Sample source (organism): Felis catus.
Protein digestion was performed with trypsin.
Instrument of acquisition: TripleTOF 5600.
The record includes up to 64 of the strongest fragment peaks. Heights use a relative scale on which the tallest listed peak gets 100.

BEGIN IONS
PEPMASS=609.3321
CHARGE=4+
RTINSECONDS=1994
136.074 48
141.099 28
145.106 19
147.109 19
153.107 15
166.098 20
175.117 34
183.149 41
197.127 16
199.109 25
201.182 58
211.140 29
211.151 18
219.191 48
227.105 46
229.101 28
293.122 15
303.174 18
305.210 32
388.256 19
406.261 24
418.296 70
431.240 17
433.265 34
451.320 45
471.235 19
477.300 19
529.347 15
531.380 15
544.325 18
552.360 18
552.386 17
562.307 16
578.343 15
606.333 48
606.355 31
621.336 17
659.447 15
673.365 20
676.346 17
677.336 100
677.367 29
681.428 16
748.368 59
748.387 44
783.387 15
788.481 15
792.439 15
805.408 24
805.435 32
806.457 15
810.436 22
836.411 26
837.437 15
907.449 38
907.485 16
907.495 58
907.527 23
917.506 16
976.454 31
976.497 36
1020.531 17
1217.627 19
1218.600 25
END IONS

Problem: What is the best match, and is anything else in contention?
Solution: [+304.2054]-QEDAPMIEPLVPEETK[+304.2054] (99%)

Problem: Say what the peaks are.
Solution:
m/z 451.32: y(1)
m/z 552.36: y(2)
m/z 810.44: y(4)
m/z 907.50: y(5)
m/z 673.37: y(9)(2+)
m/z 433.27: b(1)
m/z 562.31: b(2)
m/z 677.34: b(3)
m/z 748.39: b(4)
m/z 976.45: b(6)
m/z 1218.60: b(8)
m/z 792.44: y(4)-H2O
m/z 305.21: whole tag

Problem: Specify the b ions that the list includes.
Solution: b1, b2, b3, b4, b6 and b8.

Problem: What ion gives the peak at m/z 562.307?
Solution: What appears at m/z 562.307 is b(2), namely the first 2 residues (QE), charge 1+.

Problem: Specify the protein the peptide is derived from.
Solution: FERM domain-containing protein (EPB41L3, A0ABI7W928), residues 812 to 827.

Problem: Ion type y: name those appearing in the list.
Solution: y1, y2, y4, y5 and y9.